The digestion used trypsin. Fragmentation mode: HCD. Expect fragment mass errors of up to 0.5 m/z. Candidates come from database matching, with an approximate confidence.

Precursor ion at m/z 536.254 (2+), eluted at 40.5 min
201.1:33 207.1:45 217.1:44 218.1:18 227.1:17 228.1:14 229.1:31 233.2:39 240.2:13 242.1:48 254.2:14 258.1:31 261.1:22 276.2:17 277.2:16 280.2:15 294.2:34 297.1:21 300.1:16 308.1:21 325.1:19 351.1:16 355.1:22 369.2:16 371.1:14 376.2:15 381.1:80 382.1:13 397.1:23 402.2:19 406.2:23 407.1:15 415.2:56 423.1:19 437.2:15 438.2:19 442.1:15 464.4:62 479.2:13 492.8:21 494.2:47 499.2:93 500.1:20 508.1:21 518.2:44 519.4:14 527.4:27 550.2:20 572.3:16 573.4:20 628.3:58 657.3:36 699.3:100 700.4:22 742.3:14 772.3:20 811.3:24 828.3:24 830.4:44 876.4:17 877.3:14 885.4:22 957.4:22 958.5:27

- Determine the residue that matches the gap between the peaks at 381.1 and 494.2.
  It works out to 113.1, which fits leucine or isoleucine (L/I) (residue mass 113.1).

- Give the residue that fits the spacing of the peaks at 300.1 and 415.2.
  The step is 115.1; aspartate (D) has residue mass 115.0 and matches it.

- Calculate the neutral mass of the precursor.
  It comes to 1070.493 Da, via (m/z − 1.00728) × 2.

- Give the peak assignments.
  {"294.2": "y(2)", "300.1": "b(3)", "381.1": "y(3)", "382.1": "y(3) isotope", "397.1": "b(4)-H2O", "415.2": "b(4)", "437.2": "y(7)++", "494.2": "y(4)", "527.4": "parent-H2O++", "550.2": "a(5)", "657.3": "y(5)", "772.3": "y(6)"}

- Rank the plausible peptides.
  [-17.0265]-QSTDYISFK
Est. probability: 99%
Runners-up: none

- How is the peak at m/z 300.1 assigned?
  m/z 300.1 is identified as b(3), representing the first 3 residues (QST), charge 1+.

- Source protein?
  Toxin YqcG (yqcG, P45942), residues 224 to 232.